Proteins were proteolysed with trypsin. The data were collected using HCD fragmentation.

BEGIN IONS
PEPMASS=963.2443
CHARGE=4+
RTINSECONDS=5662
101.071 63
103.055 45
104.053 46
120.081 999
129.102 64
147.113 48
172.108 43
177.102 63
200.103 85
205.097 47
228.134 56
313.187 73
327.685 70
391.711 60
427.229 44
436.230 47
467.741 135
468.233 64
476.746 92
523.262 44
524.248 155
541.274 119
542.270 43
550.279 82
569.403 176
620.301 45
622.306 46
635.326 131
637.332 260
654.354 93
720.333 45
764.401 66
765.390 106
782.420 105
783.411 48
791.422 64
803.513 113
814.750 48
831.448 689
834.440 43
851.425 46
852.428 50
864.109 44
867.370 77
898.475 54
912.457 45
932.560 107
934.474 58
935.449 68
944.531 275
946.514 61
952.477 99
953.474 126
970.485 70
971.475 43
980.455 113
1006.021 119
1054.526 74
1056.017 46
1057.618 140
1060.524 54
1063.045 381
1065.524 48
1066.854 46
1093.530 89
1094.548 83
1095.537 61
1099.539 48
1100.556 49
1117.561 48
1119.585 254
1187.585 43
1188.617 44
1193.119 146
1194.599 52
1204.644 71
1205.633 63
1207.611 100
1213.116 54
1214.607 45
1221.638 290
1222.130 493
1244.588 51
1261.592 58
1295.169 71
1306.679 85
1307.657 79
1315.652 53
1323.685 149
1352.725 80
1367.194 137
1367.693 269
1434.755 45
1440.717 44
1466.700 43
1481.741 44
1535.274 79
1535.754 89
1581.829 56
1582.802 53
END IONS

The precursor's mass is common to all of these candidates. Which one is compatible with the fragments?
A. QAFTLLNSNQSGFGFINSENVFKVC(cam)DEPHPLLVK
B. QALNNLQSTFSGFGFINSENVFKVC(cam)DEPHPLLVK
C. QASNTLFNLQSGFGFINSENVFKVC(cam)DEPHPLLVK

Best fit: B
b and y ions matched in the spectrum: 22 for A, 29 for B and 23 for C.

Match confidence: 0.90
Assignments: 101.07 [a1], 120.08 [immonium F], 129.10 [y1-18], 147.11 [y1], 172.11 [a2], 177.10 [int GF-28], 200.10 [b2], 205.10 [int GF], 228.13 [int LN], 313.19 [b3], 427.23 [b4], 436.23 [y11(3+)], 523.26 [b5-18], 524.25 [b5-17], 541.27 [b5], 569.40 [y5], 637.33 [b6-17], 654.35 [b6], 764.40 [b7-18], 765.39 [b7-17], 782.42 [b7], 791.42 [y13(2+)], 803.51 [y7], 814.75 [y21(3+)], 851.43 [b8-18], 852.43 [b8-17], 932.56 [y8], 952.48 [b9-18], 953.47 [b9-17], 970.49 [b9], 1006.02 [y17(2+)], 1054.53 [y18-17(2+)], 1063.05 [y18(2+)], 1099.54 [b10-18], 1100.56 [b10-17], 1117.56 [b10], 1119.59 [y19(2+)], 1187.59 [b11-17], 1193.12 [y20(2+)], 1207.61 [y10], 1213.12 [y21-17(2+)], 1221.64 [y21(2+)], 1222.13 [y21(2+) M+1], 1244.59 [b12-17], 1261.59 [b12], 1295.17 [y22(2+)], 1306.68 [y11], 1323.69 [y23(2+)], 1367.19 [y24(2+)], 1367.69 [y24(2+) M+1], 1434.76 [y12], 1440.72 [y25(2+)], 1581.83 [y13]